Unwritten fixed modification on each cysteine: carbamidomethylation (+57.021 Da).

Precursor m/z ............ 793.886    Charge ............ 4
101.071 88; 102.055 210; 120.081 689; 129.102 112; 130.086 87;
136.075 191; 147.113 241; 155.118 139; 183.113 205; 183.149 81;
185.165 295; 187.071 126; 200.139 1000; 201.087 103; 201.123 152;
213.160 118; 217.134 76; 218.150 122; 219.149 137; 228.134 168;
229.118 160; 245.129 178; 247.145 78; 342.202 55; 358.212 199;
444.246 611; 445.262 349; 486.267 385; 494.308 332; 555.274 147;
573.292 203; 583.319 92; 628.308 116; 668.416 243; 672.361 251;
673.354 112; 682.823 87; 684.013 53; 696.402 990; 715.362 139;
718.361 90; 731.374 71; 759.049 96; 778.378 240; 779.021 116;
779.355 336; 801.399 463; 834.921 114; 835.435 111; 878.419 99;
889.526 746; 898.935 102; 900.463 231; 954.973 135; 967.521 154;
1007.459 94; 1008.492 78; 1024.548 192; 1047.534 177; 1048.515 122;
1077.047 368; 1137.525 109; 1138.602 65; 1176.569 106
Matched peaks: 147.113 (y1) | 218.150 (y2) | 444.246 (y4) | 573.292 (y5) | 672.361 (y6) | 801.399 (y7) | 900.463 (y8) | 1047.534 (y9) | 1176.569 (y10) | 486.267 (b4) | 583.319 (b5) | 696.402 (b6) | 967.521 (b9) | 1024.548 (b10) | 898.935 (b18 2+) | 129.102 (y1-H2O) | 130.086 (y1-NH3) | 200.139 (y2-H2O) | 201.123 (y2-NH3) | 555.274 (y5-H2O) | 228.134 (int. GGL) | 102.055 (imm E) | 120.081 (imm F)
Matches:
1. RSLEPLPSSGPDFGGLGEEAEFVEVEPEAK: 99%
Elemental formula: C140H214N34O50; Matched intensity: 51%; Bonds covered: 15 of 29; Source protein: Sorting and assembly machinery component 50 homolog (SAMM50, Q9Y512); Residues whose order the peaks leave open: R1-E4, P7-S9, P11-E18, E19-A20, P27-E28

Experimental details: This one is from Homo sapiens. Experimental condition: method: Q Exactive, LC-MS/MS. Fragmentation was done with HCD.